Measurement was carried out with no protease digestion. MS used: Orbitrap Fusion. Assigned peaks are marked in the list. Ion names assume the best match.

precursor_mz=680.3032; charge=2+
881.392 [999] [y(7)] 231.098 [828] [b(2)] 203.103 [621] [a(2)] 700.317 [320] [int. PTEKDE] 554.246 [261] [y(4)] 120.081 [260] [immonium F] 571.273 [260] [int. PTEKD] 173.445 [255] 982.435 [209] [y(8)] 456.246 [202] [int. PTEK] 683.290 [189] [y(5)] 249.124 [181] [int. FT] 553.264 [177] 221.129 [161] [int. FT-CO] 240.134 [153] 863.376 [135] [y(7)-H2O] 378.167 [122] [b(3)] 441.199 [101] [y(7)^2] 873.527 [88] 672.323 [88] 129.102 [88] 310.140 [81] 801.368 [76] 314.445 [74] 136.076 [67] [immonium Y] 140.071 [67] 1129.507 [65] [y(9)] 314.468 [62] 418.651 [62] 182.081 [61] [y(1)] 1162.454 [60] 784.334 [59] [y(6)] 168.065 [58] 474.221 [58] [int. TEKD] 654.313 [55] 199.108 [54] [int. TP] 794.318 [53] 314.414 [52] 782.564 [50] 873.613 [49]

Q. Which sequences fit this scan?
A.
#1 TEFTPTEKDEY (very high)

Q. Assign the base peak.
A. m/z 881.392 = y(7); the last 7 residues (PTEKDEY), charge 1+.

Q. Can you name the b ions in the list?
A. b2 and b3.

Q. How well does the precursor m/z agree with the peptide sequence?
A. +3.0 ppm, based on a calculated m/z of 680.3012.

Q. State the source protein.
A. Beta-2-microglobulin (B2M, P61769), residues 88 to 98.